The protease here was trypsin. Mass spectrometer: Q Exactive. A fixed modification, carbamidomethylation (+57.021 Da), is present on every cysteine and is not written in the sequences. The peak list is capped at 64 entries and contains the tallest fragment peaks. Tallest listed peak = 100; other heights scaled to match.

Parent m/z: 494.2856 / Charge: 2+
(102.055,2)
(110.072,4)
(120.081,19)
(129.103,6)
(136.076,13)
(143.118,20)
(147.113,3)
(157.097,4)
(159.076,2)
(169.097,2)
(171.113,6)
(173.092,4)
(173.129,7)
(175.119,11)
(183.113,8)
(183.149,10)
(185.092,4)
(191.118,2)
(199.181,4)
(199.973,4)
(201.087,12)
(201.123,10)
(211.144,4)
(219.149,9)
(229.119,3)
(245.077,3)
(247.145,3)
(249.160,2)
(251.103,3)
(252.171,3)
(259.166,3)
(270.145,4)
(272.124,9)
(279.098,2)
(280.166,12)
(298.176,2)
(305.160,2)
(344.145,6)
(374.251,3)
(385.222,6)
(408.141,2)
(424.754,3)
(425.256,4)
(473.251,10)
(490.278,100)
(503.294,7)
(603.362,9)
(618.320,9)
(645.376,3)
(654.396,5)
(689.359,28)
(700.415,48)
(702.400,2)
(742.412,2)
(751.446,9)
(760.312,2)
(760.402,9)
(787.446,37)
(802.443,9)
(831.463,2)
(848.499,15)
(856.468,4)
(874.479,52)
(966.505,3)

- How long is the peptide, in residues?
  Length: 9 residues.

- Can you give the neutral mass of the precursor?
  (m/z − 1.00728) × 2 = 986.557 Da.

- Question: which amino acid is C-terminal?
  R, that is, arginine.

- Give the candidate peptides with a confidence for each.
  1. ISSPIPAFR [secure, 99%]

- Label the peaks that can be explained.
  m/z 120.081: imm F
m/z 157.097: int(SP-CO)
m/z 169.097: int(PA)
m/z 173.129: a2
m/z 175.119: y1
m/z 183.113: b2-H2O
m/z 183.149: int(PI-CO)
m/z 185.092: int(SP)
m/z 201.123: b2
m/z 211.144: int(PI)
m/z 270.145: b3-H2O
m/z 272.124: int(SSP)
m/z 280.166: int(SPI-H2O)
m/z 298.176: int(SPI)
m/z 305.160: y2-NH3
m/z 385.222: y7-H2O++
m/z 473.251: y4-NH3
m/z 490.278: y4
m/z 603.362: y5
m/z 700.415: y6
m/z 787.446: y7
m/z 856.468: y8-H2O
m/z 874.479: y8
Likely co-fragmented peptide: GIVEDYIADEAKR/3 at m/z 493.59, with b2 171.113, y3 374.251, y4 503.294, y5 618.320, y6 689.359, y7 802.443